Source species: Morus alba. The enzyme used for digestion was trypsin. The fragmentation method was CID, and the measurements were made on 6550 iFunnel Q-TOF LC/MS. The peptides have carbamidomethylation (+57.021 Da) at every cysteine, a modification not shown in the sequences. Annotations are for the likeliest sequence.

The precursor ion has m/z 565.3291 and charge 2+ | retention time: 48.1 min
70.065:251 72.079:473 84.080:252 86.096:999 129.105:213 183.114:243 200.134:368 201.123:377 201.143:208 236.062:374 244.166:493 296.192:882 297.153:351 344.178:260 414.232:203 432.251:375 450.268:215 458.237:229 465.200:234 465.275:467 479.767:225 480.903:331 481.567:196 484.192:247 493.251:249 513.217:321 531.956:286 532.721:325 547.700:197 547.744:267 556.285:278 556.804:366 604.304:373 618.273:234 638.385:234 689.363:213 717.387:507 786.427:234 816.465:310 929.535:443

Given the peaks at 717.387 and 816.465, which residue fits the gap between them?
Taking the difference yields 99.078, in agreement with valine (V), residue mass 99.068.

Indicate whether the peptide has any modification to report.
No, there is none to report.

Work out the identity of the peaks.
- 432.251: y4
- 604.304: y6
- 717.387: y7
- 816.465: y8
- 929.535: y9
- 465.275: y9^2
- 201.123: b2
- 183.114: b2-H2O
- 296.192: b3-H2O
- 72.079: imm V
- 86.096: imm L/I

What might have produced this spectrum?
{"VTIVLDGGTVR": "90%"}

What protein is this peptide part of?
Quinone oxidoreductase-like protein 2-like protein (L484_017113, W9SQT2, Morus notabilis), residues 333 to 343.

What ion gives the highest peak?
m/z: 86.096 | Ion: imm L/I | Description: the immonium ion of leucine or isoleucine

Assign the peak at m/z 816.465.
It is y8 at m/z 816.465: the last 8 residues (VLDGGTVR), charge 1+.

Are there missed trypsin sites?
No missed cleavages.